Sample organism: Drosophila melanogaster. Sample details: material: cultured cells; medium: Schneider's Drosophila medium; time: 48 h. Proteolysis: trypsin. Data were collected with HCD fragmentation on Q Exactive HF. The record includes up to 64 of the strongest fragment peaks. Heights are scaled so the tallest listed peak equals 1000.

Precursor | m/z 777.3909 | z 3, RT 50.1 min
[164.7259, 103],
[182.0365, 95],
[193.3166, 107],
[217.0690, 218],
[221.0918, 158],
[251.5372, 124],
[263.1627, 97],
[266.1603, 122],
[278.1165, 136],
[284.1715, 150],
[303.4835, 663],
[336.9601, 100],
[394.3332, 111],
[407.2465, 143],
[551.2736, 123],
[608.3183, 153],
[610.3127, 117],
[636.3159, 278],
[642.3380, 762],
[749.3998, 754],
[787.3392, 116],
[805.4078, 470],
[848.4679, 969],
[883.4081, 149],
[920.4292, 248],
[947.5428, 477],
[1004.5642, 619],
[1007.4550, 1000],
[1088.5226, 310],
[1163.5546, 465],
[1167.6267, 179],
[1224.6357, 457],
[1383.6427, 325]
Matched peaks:
221.0918 internal GY
278.1165 internal GYG
284.1715 y2
608.3183 a6
636.3159 b6
642.3380 y5
749.3998 b7
805.4078 y6
848.4679 b8
920.4292 y7
947.5428 b9
1004.5642 b10
1007.4550 y8
1088.5226 y9-H2O
1163.5546 y10
1167.6267 b11
1224.6357 b12
1383.6427 y12
Top hit: NLDHGVLVVGYGVSDYPNFHK
Probability correct: 0.99
Mass error: +0.7 ppm
Bonds covered: 12 of 20
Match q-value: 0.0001
Order taken from the database: N1-V6, P17-F19, H20-K21